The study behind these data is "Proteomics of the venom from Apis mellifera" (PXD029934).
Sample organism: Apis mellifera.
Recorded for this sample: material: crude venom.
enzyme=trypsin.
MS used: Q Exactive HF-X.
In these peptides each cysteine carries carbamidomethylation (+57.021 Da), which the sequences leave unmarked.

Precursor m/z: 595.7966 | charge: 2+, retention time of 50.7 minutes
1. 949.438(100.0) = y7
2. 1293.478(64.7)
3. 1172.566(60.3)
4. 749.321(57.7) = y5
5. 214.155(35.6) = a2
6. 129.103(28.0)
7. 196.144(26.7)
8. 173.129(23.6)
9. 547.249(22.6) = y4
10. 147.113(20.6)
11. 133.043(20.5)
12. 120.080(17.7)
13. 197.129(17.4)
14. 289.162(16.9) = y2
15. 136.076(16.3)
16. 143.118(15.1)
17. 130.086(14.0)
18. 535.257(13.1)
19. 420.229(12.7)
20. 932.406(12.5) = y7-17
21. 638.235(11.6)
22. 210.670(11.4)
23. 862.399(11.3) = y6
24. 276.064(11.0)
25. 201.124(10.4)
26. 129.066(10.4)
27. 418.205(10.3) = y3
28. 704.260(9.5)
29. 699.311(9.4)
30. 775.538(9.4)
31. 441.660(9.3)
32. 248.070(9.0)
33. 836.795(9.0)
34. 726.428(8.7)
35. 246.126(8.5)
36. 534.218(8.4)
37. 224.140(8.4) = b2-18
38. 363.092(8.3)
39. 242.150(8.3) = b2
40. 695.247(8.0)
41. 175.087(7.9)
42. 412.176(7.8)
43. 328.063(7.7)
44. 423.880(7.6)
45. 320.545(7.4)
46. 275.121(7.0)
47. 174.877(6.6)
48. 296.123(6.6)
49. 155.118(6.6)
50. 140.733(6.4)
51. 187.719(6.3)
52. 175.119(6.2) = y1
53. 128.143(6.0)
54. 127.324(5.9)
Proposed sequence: QISIW(+15.99)EENR (0.90)
Mass error: +4.9 ppm | Explained intensity: 33% | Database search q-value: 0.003 | Observed mass: 1189.579 Da | Order not shown by the fragments: Q1-I2